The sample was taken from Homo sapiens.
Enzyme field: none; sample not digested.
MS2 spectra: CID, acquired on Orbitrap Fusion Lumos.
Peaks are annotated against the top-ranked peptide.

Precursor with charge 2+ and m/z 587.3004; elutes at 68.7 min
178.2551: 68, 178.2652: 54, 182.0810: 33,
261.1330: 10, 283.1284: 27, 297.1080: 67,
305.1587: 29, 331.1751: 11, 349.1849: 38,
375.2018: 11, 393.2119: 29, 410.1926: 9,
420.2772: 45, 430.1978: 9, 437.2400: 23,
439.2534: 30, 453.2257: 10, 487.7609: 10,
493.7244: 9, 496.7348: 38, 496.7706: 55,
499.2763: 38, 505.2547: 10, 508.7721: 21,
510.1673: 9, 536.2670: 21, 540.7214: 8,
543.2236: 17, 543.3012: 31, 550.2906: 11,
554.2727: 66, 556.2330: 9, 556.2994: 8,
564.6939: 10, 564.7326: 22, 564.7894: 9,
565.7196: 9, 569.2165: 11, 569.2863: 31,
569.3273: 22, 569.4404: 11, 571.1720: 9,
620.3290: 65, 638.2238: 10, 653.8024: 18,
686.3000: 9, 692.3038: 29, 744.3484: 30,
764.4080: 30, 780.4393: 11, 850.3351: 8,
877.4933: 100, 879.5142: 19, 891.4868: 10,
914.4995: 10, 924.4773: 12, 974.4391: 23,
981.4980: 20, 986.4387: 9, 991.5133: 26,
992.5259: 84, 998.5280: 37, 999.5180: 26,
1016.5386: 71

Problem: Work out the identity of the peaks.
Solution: y1+ = 182.0810, y2+ = 297.1080, y3+ = 410.1926, b8++ = 439.2534, b4+ = 453.2257, b9-H2O++ = 487.7609, b5-H2O+ = 536.2670, b5+ = 554.2727, y5+ = 620.3290, b7+ = 764.4080, b8+ = 877.4933, b9+ = 992.5259

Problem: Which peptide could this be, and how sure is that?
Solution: HFPATPLLDY, very strong